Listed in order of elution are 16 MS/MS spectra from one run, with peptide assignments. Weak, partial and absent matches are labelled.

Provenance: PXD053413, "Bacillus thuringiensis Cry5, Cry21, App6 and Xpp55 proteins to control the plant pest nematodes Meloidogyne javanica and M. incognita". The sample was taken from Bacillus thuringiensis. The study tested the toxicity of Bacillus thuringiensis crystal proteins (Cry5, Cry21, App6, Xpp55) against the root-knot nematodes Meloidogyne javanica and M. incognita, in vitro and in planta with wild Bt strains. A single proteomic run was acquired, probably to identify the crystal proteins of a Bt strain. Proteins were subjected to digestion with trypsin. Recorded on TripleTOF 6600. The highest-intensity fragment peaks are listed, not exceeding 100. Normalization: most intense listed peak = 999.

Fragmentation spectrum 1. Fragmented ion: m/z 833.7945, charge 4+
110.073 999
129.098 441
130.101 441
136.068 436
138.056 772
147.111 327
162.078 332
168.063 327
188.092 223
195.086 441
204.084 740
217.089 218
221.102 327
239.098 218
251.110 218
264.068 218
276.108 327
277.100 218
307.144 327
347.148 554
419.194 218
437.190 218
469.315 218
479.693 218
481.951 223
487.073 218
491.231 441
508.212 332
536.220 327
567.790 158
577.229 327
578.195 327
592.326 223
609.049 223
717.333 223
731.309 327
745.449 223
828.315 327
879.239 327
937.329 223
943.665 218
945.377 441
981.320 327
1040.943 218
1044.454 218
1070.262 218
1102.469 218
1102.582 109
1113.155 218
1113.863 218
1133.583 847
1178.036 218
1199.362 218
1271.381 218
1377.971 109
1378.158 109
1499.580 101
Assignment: unassigned

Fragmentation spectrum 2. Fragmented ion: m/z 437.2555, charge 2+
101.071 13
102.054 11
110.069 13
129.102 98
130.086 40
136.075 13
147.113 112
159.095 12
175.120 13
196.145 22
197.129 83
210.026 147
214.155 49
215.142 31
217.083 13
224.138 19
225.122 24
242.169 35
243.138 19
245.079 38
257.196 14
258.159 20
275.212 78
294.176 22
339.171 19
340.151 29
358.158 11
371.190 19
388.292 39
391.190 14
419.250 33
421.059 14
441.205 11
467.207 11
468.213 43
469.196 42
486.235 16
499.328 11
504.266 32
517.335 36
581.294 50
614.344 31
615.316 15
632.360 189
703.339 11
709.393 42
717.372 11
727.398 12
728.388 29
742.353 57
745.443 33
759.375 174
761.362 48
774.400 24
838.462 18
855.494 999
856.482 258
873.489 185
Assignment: QIDEIKK (confidence 0.95)
Assignments:
mz,ion
101.071,a1
102.054,immonium E
129.102,y1-H2O
130.086,y1-NH3
147.113,y1
214.155,a2
224.138,b2-H2O
225.122,b2-NH3
257.196,y2-H2O
340.151,b3-NH3
358.158,internal IDE
388.292,y3
468.213,b4-H2O
469.196,b4-NH3
499.328,y4-H2O
517.335,y4
581.294,b5-H2O
614.344,y5-H2O
632.360,y5
709.393,b6-H2O
727.398,b6
745.443,y6

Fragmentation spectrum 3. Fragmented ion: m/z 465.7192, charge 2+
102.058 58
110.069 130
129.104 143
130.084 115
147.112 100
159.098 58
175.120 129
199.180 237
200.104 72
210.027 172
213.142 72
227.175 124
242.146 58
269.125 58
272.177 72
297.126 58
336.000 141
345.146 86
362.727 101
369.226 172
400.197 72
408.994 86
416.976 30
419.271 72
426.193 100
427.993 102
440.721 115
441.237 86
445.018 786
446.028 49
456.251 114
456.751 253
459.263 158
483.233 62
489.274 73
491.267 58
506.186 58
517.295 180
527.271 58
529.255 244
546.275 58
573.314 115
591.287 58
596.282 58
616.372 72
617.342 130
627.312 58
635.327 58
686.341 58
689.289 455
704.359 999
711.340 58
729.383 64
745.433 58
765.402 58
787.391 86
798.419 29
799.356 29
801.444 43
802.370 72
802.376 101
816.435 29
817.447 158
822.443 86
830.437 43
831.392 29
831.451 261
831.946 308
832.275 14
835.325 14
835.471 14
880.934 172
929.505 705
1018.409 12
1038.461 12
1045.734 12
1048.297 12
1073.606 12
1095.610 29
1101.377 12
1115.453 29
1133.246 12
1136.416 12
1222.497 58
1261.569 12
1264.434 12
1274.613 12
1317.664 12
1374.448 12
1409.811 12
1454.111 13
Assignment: GAIC(+57.02)C(+57.02)PPR (confidence 0.90)
Assignments:
mz,ion
175.120,y1
242.146,b3
272.177,y2
345.146,y5²⁺
369.226,y3
529.255,y4
689.289,y5
802.370,y6

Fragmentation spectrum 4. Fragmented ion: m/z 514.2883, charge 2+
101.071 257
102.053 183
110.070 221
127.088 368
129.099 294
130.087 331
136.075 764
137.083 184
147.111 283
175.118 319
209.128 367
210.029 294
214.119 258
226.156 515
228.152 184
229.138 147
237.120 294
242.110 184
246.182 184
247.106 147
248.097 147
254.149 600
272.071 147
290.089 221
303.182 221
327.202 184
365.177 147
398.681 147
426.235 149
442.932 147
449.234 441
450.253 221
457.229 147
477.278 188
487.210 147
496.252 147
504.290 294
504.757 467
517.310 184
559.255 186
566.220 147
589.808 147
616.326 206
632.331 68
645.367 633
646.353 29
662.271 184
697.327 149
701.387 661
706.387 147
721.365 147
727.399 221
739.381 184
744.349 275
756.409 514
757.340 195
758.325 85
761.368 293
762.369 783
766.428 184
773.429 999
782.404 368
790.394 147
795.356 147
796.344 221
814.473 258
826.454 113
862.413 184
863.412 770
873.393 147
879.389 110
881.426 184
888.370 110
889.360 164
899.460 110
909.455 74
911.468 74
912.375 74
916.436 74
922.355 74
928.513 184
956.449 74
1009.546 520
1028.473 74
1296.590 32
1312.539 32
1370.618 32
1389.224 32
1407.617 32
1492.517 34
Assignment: VNLPDKDVK (confidence 0.35)
Assignments:
mz,ion
130.087,y1-NH3
147.111,y1
214.119,b2
246.182,y2
327.202,b3
701.387,y6
782.404,b7
814.473,y7
928.513,y8

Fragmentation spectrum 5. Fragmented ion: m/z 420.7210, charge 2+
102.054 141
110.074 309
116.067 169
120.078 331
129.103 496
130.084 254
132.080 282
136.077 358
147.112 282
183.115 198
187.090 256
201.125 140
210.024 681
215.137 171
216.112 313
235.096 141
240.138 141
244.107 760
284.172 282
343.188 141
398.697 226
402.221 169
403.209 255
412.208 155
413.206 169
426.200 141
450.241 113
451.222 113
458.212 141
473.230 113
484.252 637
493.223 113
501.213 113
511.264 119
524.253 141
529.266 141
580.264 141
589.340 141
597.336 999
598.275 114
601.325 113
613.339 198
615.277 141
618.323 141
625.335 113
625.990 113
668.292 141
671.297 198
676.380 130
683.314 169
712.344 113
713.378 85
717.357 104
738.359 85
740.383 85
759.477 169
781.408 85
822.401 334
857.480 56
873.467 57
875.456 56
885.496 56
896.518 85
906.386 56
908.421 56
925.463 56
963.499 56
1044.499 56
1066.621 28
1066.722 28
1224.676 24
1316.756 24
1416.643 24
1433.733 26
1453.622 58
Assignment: GWIAEHK (confidence 0.90)
Assignments:
mz,ion
102.054,immonium E
110.074,immonium H
129.103,y1-H2O
130.084,y1-NH3
147.112,y1
216.112,a2
244.107,b2
284.172,y2
412.208,precursor-NH3²⁺
413.206,y3
484.252,y4
597.336,y5

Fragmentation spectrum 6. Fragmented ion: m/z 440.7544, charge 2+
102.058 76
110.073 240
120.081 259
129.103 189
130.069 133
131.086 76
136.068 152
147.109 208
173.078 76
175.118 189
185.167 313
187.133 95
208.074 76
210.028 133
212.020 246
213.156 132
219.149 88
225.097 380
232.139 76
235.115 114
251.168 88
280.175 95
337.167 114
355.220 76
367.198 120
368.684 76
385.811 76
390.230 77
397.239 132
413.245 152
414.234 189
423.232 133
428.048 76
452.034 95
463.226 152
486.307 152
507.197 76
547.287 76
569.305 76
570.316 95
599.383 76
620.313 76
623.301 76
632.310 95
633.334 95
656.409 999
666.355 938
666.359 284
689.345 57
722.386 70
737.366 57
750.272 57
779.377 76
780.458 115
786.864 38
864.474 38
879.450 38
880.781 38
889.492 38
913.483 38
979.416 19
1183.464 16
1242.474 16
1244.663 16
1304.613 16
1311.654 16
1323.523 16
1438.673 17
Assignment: SHGITIPR (confidence 0.85)
Assignments:
mz,ion
110.073,immonium H
175.118,y1
225.097,b2
397.239,y7²⁺
486.307,y4
599.383,y5
656.409,y6

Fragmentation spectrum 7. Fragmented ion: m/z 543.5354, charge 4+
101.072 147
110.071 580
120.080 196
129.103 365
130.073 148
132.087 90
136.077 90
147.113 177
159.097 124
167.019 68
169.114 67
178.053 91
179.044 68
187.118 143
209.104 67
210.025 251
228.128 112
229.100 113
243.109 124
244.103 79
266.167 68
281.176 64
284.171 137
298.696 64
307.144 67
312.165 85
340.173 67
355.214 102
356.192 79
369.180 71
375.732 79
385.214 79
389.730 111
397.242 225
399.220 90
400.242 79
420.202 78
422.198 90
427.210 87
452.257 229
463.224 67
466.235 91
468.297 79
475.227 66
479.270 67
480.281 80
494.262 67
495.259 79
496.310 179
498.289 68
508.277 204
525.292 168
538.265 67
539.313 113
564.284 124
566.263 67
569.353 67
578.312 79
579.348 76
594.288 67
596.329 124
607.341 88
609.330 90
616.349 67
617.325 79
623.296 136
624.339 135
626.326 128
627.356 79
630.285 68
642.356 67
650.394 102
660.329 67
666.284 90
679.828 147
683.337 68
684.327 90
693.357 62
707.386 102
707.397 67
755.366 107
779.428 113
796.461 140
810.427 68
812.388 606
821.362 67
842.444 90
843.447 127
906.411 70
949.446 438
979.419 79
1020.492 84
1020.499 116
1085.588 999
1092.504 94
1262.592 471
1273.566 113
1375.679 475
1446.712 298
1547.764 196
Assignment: unassigned

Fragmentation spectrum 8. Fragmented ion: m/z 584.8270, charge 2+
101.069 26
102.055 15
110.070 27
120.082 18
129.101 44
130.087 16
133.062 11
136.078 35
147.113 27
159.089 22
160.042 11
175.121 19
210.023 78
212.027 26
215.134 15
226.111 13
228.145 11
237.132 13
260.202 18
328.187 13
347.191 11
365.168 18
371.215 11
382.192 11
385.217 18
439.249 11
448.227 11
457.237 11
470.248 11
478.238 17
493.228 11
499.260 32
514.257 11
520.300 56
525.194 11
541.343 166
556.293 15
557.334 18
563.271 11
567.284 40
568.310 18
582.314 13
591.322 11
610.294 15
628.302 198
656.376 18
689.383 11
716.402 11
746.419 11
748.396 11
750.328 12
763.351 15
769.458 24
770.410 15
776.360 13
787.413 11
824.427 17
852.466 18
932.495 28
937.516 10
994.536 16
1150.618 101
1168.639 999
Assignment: ENRLDPVIGR (confidence 0.98)
Assignments:
mz,ion
102.055,a1
175.121,y1
499.260,internal NRLD
520.300,y9²⁺
541.343,y5
610.294,b5-H2O
628.302,b5
656.376,y6
769.458,y7
824.427,b7
937.516,b8
994.536,b9
1168.639,precursor

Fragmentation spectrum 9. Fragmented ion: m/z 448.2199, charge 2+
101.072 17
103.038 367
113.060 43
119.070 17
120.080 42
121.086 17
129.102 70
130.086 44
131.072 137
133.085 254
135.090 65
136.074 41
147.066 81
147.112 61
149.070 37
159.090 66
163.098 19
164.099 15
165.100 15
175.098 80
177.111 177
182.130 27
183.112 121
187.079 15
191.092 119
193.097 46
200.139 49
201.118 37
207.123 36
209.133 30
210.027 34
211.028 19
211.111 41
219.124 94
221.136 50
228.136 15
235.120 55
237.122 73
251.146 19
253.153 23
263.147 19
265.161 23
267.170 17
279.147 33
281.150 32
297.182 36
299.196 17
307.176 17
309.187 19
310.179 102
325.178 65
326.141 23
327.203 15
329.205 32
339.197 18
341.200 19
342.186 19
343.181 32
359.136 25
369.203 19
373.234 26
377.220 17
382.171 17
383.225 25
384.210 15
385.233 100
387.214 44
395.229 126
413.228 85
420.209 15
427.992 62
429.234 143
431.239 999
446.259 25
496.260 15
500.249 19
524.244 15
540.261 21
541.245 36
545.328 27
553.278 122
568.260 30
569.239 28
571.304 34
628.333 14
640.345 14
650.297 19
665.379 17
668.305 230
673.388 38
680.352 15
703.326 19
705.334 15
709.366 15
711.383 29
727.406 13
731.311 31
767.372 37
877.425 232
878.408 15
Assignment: QVDGWYK (confidence 0.98)
Assignments:
mz,ion
101.072,a1
129.102,y1-H2O
130.086,y1-NH3
136.074,immonium Y
147.112,y1
159.090,immonium W
200.139,a2
211.111,b2-NH3
228.136,b2
310.179,y2
326.141,b3-NH3
382.171,b4-H2O
496.260,y3
553.278,y4
568.260,b5-H2O
569.239,b5-NH3
650.297,y5-H2O
668.305,y5
731.311,b6-H2O
767.372,y6

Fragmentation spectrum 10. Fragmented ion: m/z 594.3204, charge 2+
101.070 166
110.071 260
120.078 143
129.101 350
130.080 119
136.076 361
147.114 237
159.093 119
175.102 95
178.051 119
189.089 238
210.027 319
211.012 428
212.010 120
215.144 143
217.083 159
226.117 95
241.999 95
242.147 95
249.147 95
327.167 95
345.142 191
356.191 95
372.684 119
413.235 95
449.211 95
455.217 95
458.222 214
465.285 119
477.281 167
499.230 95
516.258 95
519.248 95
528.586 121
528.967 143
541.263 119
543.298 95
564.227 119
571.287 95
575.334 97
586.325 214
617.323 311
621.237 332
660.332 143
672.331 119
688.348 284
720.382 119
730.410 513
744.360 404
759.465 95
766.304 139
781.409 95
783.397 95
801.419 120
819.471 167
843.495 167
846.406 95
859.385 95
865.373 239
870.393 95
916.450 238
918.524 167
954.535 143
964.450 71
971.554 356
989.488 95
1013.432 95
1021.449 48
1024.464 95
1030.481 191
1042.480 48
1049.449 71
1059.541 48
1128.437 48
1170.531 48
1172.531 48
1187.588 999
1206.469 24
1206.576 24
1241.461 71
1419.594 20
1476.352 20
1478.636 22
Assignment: SEQLLQNVEK (confidence 0.70)
Assignments:
mz,ion
101.070,immonium Q
147.114,y1
189.089,a2
217.083,b2
345.142,b3
356.191,internal LQN
458.222,b4
477.281,y8-H2O²⁺
617.323,y5
730.410,y6
843.495,y7
954.535,y8-NH3
971.554,y8

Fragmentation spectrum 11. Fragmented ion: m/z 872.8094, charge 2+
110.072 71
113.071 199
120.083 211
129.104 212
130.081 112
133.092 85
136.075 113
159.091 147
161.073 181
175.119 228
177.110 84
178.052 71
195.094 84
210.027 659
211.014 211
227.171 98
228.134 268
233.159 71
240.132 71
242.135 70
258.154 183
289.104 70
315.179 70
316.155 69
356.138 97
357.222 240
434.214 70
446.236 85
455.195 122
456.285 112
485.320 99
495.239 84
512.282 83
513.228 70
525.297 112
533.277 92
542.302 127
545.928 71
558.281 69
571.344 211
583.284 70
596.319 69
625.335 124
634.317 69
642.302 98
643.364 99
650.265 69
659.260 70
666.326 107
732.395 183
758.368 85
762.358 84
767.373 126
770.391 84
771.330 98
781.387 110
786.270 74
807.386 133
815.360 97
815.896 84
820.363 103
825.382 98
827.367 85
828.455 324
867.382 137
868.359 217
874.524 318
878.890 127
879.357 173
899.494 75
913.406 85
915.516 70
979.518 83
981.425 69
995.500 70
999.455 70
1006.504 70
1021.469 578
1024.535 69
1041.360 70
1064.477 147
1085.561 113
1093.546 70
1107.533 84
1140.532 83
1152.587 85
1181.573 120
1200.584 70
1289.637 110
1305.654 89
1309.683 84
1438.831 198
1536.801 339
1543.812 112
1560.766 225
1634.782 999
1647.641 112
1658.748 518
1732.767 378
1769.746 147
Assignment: unidentified

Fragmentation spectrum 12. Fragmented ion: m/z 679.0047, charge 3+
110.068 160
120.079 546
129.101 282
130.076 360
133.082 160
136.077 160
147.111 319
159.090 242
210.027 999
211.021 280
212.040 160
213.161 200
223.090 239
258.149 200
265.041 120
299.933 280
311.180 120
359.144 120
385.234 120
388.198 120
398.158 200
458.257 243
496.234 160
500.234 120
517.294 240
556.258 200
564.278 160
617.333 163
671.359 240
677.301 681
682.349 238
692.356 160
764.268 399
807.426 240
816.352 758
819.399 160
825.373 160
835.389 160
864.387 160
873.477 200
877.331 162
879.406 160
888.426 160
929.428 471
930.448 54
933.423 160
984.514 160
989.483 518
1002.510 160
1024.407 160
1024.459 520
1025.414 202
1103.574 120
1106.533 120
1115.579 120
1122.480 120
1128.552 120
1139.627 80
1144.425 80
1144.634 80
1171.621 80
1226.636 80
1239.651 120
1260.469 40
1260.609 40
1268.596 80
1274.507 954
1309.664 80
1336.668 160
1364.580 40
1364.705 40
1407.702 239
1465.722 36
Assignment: no confident match

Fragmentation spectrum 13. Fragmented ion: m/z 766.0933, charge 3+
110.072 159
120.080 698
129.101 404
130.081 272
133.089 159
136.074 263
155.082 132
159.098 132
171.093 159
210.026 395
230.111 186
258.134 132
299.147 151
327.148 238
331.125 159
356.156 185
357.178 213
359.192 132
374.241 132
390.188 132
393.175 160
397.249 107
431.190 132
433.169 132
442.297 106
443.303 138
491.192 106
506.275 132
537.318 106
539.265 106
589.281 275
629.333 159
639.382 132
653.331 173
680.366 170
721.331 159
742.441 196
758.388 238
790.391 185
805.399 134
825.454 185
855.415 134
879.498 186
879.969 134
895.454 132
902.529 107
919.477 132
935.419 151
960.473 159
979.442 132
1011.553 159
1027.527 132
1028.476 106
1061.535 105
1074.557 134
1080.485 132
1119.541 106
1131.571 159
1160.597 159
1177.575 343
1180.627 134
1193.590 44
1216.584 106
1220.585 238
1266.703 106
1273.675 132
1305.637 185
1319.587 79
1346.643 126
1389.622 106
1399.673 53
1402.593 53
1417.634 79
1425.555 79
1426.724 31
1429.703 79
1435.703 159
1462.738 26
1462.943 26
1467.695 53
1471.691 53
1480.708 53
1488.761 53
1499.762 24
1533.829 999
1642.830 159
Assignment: no peptide assigned

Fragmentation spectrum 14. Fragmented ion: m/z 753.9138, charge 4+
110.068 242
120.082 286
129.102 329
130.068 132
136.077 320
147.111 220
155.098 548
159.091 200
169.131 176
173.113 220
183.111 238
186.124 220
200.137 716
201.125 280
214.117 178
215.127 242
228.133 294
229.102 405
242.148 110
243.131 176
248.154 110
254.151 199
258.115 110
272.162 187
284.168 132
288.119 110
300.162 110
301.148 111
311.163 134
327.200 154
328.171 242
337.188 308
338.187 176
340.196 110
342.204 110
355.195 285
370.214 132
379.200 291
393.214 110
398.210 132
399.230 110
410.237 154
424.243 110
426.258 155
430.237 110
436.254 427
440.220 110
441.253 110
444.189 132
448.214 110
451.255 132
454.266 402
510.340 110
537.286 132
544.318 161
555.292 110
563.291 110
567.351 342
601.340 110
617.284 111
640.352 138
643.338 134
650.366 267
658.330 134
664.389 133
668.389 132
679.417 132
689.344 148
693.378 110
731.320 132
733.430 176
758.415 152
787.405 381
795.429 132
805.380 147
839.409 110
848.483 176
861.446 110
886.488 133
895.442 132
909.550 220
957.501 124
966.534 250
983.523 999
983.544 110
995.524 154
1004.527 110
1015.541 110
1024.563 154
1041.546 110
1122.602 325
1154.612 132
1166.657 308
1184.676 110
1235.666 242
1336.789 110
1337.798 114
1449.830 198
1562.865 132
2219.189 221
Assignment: NIPGVTVITADGVNVLDVLHHDKLIMTK (confidence 0.90)
Assignments:
mz,ion
110.068,immonium H
129.102,y1-H2O
147.111,y1
200.137,a2
228.133,b2
379.200,y3
848.483,y7
966.534,y17²⁺
1015.541,y18-NH3²⁺
1122.602,y9
1166.657,y21²⁺
1235.666,y10
1449.830,y27²⁺
1562.865,y13
2219.189,y20

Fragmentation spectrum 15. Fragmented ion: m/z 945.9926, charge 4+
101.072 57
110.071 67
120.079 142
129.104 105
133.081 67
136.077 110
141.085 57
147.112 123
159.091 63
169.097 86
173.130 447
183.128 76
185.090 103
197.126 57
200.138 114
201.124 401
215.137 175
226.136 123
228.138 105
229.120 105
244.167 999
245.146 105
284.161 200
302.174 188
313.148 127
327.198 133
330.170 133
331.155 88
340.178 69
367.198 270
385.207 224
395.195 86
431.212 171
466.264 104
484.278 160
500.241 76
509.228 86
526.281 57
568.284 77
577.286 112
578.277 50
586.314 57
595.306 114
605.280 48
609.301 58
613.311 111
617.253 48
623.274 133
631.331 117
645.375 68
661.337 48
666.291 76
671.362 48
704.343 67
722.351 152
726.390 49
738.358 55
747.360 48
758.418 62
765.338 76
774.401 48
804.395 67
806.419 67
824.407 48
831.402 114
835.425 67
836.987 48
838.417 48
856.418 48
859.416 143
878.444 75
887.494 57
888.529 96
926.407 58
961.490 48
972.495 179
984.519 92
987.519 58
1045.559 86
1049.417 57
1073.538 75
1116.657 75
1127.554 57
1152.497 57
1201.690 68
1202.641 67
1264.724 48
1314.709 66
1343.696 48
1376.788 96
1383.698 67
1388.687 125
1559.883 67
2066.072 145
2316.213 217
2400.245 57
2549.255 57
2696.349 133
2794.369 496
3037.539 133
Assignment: SITTVEIPAGSFYVHITNQGSSDLFLDRIEFVPK (confidence 0.90)
Assignments:
mz,ion
101.072,immonium Q
110.071,immonium H
120.079,immonium F
129.104,y1-H2O
136.077,immonium Y
147.112,y1
169.097,internal PA
173.130,a2
201.124,b2
229.120,internal VE
244.167,y2
284.161,b3-H2O
302.174,b3
330.170,internal TVE
385.207,b4-H2O
431.212,internal TTVE
484.278,b5-H2O
613.311,b6-H2O
631.331,b6
726.390,b7-H2O
888.529,y7
1116.657,y9
1376.788,y11
2066.072,y18
2316.213,y20
2794.369,y24-H2O
3037.539,y27

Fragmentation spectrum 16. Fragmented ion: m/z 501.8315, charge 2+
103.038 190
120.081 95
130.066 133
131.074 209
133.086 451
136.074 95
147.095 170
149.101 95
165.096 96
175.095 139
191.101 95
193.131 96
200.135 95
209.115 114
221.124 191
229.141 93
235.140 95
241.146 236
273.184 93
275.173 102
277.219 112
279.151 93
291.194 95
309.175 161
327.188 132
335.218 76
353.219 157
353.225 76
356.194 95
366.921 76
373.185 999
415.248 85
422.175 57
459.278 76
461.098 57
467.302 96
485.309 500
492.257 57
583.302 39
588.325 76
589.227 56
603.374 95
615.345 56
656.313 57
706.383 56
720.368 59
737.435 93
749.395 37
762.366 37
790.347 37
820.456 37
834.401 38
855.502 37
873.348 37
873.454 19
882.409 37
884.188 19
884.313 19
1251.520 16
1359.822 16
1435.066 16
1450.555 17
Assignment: no peptide assigned